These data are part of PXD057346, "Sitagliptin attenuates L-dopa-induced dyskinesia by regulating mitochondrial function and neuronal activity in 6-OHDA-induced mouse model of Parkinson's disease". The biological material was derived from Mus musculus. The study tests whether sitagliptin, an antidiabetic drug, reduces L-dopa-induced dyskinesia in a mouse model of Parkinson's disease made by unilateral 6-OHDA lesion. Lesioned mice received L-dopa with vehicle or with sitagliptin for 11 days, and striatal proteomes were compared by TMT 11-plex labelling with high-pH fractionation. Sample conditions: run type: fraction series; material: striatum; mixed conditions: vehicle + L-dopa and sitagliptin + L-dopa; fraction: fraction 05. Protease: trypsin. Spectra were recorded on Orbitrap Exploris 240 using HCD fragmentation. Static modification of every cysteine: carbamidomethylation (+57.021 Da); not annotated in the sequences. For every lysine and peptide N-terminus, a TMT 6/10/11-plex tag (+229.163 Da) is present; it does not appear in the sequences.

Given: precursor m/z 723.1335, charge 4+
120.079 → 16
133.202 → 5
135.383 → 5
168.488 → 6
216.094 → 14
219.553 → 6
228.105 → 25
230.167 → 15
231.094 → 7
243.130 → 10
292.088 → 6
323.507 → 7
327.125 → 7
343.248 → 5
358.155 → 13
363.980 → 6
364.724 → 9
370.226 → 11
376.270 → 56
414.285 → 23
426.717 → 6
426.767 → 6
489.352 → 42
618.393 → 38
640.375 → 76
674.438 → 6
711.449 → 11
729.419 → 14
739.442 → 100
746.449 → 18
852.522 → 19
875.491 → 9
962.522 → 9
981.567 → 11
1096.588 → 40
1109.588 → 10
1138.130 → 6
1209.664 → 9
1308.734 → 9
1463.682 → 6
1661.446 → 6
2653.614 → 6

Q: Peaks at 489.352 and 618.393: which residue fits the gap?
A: The distance between the peaks is 129.041, which fits the residue mass of glutamate (E), 129.043.

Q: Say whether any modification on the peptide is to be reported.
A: No, none.

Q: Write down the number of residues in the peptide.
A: The peptide has 21 residues.

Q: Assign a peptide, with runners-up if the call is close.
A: LAPEVLEDLVQNTEFSEQELK
Assignment confidence: 99%
Lower-ranked matches: nothing close

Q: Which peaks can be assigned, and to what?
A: {"120.079": "imm(F)", "216.094": "NT internal", "230.167": "whole tag", "231.094": "TE internal", "243.130": "LE internal", "343.248": "b1", "358.155": "LED internal", "364.724": "y4-H2O^2+", "376.270": "y1", "414.285": "b2", "489.352": "y2", "618.393": "y3", "640.375": "b4", "711.449": "a5", "729.419": "y4-NH3", "739.442": "b5", "746.449": "y4", "852.522": "b6", "875.491": "y5", "962.522": "y6", "981.567": "b7", "1096.588": "b8", "1109.588": "y7", "1209.664": "b9", "1308.734": "b10"}

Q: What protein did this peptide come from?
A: Hippocalcin-like protein 4 (Hpcal4, Q8BGZ1), residues 8 to 28.

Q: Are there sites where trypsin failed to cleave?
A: No missed sites.

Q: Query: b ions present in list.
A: b1, b2, b4, b5, b6, b7, b8, b9 and b10.